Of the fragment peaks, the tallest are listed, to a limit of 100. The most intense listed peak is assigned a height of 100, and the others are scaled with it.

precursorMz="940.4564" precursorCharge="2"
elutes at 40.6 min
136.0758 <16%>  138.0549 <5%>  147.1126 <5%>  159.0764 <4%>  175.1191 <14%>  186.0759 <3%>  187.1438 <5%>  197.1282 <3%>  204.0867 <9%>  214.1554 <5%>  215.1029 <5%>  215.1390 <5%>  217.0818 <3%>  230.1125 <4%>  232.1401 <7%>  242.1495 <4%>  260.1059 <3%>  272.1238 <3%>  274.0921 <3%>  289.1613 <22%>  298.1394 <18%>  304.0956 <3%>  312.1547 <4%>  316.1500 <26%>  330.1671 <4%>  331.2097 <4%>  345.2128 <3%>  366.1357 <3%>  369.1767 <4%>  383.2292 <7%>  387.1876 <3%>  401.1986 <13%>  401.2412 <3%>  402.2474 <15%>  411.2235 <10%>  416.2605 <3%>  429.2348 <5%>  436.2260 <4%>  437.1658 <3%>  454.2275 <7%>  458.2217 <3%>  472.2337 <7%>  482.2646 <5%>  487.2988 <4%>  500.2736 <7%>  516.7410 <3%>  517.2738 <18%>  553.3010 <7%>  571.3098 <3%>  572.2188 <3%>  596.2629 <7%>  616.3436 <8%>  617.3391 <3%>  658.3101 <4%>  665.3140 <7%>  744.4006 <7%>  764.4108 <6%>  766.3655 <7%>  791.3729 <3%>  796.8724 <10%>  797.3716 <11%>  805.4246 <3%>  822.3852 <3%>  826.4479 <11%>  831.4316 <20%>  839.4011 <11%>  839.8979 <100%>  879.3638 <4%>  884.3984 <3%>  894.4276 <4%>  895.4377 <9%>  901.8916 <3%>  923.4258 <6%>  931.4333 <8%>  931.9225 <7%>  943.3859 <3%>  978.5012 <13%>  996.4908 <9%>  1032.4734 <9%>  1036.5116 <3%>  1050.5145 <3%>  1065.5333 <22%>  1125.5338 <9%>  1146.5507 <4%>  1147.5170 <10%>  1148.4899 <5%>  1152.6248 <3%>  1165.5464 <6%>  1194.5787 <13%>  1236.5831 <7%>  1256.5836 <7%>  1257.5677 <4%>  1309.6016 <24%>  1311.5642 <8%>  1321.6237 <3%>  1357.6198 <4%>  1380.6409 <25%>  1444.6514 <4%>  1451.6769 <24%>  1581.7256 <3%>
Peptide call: VDTIAADESFSQVDLGGR (0.99)
Monoisotopic mass: 1878.8959 Da
Explained intensity: 44%
Bonds covered: 16 of 17
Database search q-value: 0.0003
Protein match: Ephrin type-B receptor 2 (EPHB2, P29323)
Location: 138-155
Taxon: Homo sapiens
Measured neutral mass: 1878.898 Da
Order not shown by the fragments: V1-D2
Fragment matches: b3 at 316.1500 | y13 at 1380.6409 | y14 at 1451.6769 | y12 at 1309.6016 | y10 at 1065.5333 | y3 at 289.1613 | y8 at 831.4316 | b3-H2O at 298.1394 | y5 at 517.2738 | y4 at 402.2474 | y1 at 175.1191 | y9 at 978.5012 | y11 at 1194.5787 | b8-H2O at 797.3716 | b4-H2O at 411.2235 | y6 at 616.3436 | b6-H2O at 553.3010 | y2 at 232.1401 | y7 at 744.4006 | b5 at 500.2736 | int(TI-CO) at 187.1438 | b2 at 215.1029 | int(TI) at 215.1390 | b4 at 429.2348 | b5-H2O at 482.2646 | int(DTI-H2O) at 312.1547 | int(DTI) at 330.1671 | b6 at 571.3098 | int(TI-H2O) at 197.1282 | a4 at 401.2412 | int(DT) at 217.0818 | b9-H2O at 884.3984

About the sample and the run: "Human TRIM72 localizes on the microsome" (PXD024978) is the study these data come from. Sampled organism(s): Homo sapiens. The study asks which vesicles human TRIM72 binds when it is overexpressed in cells. Strep-tagged human TRIM72 was expressed in HEK293T cells and affinity purified, and the microvesicle-containing size exclusion fraction was profiled by proteomics, followed by gene ontology analysis. There is one run and no group comparison. Recorded for this sample: strain: HEK293T; material: TRIM72-bound microvesicle fraction (size exclusion chromatography); genotype: overexpression of 2xStrep-tagged human TRIM72; time: 48 h after transfection; extract: streptactin affinity purification and size exclusion fraction, FASP digest. Proteolysis was carried out with trypsin. Instrument = Q Exactive; fragmentation = HCD.